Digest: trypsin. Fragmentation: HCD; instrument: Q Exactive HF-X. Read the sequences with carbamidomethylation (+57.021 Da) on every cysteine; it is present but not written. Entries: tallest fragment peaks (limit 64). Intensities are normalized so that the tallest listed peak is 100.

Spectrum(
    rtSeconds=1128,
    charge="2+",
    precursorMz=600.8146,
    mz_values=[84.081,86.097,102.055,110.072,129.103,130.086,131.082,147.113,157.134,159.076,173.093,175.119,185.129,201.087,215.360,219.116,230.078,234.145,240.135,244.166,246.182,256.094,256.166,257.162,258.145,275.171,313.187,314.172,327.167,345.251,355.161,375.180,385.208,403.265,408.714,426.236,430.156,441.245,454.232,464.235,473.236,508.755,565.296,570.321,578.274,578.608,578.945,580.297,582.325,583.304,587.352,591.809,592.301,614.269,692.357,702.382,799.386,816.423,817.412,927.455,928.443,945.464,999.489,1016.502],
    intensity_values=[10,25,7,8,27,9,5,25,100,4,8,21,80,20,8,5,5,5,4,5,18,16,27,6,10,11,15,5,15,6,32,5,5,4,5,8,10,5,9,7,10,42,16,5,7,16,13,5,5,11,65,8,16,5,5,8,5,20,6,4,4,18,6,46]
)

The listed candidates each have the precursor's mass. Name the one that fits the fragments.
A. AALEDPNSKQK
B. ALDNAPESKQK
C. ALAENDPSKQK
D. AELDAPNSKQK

C (ALAENDPSKQK). Matched b and y ions stand at 10 for A, 7 for B, 15 for C and 6 for D.

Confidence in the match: 0.99
What each peak is: 147.11 (y1), 275.17 (y2), 403.27 (y3), 587.35 (y5), 702.38 (y6), 816.42 (y7), 408.71 (y7++), 945.46 (y8), 473.24 (y8++), 1016.50 (y9), 508.76 (y9++), 565.30 (y10++), 185.13 (b2), 256.17 (b3), 385.21 (b4), 129.10 (y1-H2O), 130.09 (y1-NH3), 257.16 (y2-H2O), 258.15 (y2-NH3), 570.32 (y5-NH3), 927.46 (y8-H2O), 928.44 (y8-NH3), 464.24 (y8-H2O++), 157.13 (a2), 591.81 (p-H2O++), 592.30 (p-NH3++), 173.09 (internal AE-CO), 201.09 (internal AE), 230.08 (internal ND), 313.19 (internal PSK), 314.17 (internal LAE), 430.16 (internal AEND), 441.25 (internal PSKQ), 84.08 (imm. K-NH3), 86.10 (imm. L/I), 102.06 (imm. E)